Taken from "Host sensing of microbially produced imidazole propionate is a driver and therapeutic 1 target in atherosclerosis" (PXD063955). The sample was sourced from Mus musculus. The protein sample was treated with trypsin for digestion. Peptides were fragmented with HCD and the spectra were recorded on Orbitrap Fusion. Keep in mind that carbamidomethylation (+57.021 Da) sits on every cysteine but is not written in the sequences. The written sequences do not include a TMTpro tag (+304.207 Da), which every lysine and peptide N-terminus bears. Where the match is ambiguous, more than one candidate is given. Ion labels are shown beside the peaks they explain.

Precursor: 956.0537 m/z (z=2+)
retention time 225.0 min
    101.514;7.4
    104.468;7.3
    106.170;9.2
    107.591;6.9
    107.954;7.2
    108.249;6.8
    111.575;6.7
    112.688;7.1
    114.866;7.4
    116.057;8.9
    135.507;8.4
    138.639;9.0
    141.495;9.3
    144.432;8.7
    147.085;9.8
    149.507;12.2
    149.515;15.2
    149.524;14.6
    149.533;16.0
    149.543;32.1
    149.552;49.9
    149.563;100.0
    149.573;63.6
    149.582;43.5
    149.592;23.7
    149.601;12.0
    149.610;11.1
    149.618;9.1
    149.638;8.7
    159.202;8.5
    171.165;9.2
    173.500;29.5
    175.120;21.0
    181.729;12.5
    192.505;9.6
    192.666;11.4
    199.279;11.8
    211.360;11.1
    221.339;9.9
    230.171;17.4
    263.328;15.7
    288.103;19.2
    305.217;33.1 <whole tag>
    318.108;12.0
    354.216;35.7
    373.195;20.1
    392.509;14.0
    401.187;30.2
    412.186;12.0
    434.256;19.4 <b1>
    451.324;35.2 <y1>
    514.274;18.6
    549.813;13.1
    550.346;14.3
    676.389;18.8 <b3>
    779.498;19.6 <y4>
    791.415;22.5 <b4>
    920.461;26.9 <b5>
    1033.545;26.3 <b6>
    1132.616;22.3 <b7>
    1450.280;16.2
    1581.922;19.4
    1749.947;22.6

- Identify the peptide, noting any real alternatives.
  Q[+0.9840]LEDELVSLQK
ID confidence: near certain, 99%

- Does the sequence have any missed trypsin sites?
  No site was missed.

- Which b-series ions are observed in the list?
  b1, b3, b4, b5, b6 and b7.

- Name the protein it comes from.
  Tropomyosin alpha-1 chain (Tpm1, P58771), residues 38 to 48.